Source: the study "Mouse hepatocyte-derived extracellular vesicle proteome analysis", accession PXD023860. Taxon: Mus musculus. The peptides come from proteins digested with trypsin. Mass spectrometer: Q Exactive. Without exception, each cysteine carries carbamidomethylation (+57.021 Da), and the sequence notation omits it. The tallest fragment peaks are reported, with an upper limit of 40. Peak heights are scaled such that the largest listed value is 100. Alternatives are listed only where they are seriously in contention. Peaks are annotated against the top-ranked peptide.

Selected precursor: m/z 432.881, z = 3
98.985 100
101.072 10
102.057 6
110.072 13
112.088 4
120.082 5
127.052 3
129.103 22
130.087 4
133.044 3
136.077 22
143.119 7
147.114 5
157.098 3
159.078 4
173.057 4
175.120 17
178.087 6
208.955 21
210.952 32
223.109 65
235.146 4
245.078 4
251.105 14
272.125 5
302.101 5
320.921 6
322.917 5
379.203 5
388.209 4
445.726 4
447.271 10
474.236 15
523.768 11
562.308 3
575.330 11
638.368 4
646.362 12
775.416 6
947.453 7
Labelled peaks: y1 +K (147.114), y5 (575.330), y8 +EEN (947.453), y8^2 (474.236), y9^2 +V (523.768), b2 +YS (251.105), y1-18 (129.103), y1-17 (130.087), a2 (223.109), imm E (102.057), imm R-17 (112.088), imm Y (136.077)
Top candidate: YSVEENNTGRK
ID confidence: 0.90
Next best: none in contention
Modified residues: none
Calculated monoisotopic mass: 1295.6106 Da
Bond coverage: 4 of 10
From protein: Protein TOPAZ1 (Topaz1, E5FYH1)
Protein positions: 284-294
Precursor neutral mass: 1295.621 Da